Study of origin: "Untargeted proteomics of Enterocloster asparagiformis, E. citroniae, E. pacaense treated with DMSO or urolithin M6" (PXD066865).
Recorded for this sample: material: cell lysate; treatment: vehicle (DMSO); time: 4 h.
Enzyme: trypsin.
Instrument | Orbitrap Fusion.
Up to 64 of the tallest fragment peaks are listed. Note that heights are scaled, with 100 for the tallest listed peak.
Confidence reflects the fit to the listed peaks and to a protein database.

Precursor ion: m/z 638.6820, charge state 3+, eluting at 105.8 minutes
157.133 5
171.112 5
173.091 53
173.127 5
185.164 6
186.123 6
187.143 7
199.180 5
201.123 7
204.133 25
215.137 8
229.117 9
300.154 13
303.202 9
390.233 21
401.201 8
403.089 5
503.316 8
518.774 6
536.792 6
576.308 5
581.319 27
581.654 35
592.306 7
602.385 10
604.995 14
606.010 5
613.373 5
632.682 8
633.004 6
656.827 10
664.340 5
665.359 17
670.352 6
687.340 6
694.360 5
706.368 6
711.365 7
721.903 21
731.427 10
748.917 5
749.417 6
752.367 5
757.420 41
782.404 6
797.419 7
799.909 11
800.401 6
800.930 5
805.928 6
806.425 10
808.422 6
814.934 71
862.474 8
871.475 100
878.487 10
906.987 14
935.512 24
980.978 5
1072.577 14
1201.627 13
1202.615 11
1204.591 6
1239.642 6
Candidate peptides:
* TALDALKEHGFEVISVGK	99%
Calculated mass: 1913.0258 Da
Bonds covered: 16 of 17
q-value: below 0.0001
Fragment ions: b_2 = 173.091 | int IS-CO = 173.127 | y_2-H2O = 186.123 | int IS = 201.123 | y_2 = 204.133 | int LD = 229.117 | int ALD = 300.154 | y_3 = 303.202 | y_4 = 390.233 | b_4 = 401.201 | y_5 = 503.316 | b_10++ = 518.774 | y_10++ = 536.792 | y_16+++ = 581.319 | y_16+++ isotope = 581.654 | b_11++ = 592.306 | y_6 = 602.385 | y_17+++ = 604.995 | prec-H2O+++ = 632.682 | prec-NH3+++ = 633.004 | b_12++ = 656.827 | y_12++ = 665.359 | b_13++ = 706.368 | y_13++ = 721.903 | y_7 = 731.427 | y_14++ = 757.420 | b_15-H2O++ = 797.419 | y_15-H2O++ = 805.928 | b_15++ = 806.425 | y_15++ = 814.934 | y_16-H2O++ = 862.474 | y_16++ = 871.475 | y_8 = 878.487 | y_17++ = 906.987 | y_9 = 935.512 | y_10 = 1072.577 | y_11 = 1201.627